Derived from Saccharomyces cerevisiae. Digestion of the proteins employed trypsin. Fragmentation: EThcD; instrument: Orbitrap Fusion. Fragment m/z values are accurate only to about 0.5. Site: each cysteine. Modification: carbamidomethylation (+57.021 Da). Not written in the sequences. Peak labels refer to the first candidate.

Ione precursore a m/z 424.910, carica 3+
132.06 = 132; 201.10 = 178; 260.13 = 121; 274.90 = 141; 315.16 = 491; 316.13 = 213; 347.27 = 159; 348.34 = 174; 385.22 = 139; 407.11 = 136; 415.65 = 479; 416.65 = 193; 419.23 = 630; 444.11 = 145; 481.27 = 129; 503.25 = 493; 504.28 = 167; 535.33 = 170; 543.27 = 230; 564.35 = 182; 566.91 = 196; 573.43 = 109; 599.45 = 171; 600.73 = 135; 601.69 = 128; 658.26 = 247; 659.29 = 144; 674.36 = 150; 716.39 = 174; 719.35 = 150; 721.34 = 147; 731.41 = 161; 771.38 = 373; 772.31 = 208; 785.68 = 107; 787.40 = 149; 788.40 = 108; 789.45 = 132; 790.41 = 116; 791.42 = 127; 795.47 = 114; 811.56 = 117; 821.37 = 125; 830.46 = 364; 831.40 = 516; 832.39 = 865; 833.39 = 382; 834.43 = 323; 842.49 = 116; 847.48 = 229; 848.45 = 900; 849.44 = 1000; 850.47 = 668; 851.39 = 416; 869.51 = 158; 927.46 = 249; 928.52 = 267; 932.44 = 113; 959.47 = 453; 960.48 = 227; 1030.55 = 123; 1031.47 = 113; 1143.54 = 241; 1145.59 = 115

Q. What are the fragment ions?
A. 674.36 -> y6, 787.40 -> y7, 315.16 -> z3, 444.11 -> z4, 543.27 -> z5, 658.26 -> z6, 771.38 -> z7, 927.46 -> z8, 347.27 -> c3, 503.25 -> c4, 731.41 -> c6, 830.46 -> c7, 415.65 -> c7 2+, 959.47 -> c8, 1143.54 -> c10, 260.13 -> c2 or y2, 1030.55 -> y9 or c9

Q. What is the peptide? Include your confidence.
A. ELSRLDVEALK, secure, 99%

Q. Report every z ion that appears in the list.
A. z3, z4, z5, z6, z7 and z8.

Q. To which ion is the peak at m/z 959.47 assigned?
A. At m/z 959.47: c8, corresponding to the first 8 residues (ELSRLDVE), charge 1+.

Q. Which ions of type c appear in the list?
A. c3, c4, c6, c7, c8 and c10.